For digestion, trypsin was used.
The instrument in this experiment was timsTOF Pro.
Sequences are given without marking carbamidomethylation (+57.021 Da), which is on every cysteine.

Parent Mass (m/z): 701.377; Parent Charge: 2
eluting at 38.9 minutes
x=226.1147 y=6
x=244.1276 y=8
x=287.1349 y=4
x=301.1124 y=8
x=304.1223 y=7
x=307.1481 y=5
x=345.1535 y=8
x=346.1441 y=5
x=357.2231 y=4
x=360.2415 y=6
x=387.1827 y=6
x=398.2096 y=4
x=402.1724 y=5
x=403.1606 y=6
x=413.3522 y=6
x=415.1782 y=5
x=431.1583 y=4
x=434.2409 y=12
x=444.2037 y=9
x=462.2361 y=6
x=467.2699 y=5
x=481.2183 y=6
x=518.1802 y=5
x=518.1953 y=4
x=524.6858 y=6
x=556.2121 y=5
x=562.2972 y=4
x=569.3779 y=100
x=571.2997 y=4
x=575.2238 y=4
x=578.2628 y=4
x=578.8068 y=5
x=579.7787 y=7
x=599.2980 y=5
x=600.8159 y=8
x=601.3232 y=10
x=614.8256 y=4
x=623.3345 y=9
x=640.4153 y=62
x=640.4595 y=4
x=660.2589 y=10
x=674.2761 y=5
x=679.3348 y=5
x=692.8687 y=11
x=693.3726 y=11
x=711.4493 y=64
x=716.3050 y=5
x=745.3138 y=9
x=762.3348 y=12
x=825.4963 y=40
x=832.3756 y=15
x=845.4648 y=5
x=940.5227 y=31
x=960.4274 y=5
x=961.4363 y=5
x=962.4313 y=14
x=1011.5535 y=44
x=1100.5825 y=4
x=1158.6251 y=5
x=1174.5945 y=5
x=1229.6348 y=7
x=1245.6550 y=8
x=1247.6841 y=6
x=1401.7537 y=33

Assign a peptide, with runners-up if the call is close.
GVSFADNAAPLIAR, 99%

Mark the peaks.
569.38 -> y5 | 711.45 -> y7 | 640.42 -> y6 | 1011.55 -> y10 | 825.50 -> y8 | 1401.75 -> precursor | 940.52 -> y9 | 434.24 -> a5 | 762.33 -> b8 | 693.37 -> precursor-NH3^2+ M+1 | 692.87 -> precursor-NH3^2+ | 623.33 -> y12^2+ | 745.31 -> b8-NH3 | 244.13 -> b3 | 301.11 -> internal-ADN | 1245.66 -> y12 | 226.11 -> b3-H2O | 462.24 -> b5 | 1158.63 -> y11 | 674.28 -> b7-NH3 | 571.30 -> y11-NH3^2+ | 614.83 -> y12-NH3^2+

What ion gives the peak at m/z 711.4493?
The peak at m/z 711.4493 is y7: the last 7 residues (AAPLIAR), charge 1+.

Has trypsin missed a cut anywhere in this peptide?
Missed sites: 0.

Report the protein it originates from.
Haloacid dehalogenase superfamily, subfamily IA (CCNA_03429, A0A0H3CEW8), residues 55 to 68.